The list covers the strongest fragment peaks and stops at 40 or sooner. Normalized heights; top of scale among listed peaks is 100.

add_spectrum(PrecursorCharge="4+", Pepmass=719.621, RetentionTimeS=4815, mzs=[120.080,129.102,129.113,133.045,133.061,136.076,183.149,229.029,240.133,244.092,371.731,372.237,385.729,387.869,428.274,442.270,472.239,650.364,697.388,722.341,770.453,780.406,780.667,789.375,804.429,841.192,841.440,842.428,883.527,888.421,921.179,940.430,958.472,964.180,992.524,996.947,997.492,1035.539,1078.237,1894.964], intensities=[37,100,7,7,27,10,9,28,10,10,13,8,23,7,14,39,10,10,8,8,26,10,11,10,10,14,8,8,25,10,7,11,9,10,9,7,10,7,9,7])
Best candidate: KGRESVLIISTDPAHNISDAFDQKFS (confidence 0.60)
Neutral mass: 2874.455 Da
Labelled peaks: imm. F = 120.08, imm. R = 129.11, b7 2+ = 385.73, b8 2+ = 442.27, b12 2+ = 650.36, b7 = 770.45, b8 = 883.53, y17 2+ = 940.43

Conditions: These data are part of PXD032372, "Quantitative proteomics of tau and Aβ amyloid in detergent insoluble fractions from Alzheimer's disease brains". Organism: Homo sapiens. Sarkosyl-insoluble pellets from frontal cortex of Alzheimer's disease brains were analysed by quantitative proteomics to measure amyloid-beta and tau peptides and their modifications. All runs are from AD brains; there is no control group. The digesting enzyme was Lys-N. Peptides were fragmented with HCD and the spectra were recorded on Orbitrap Eclipse.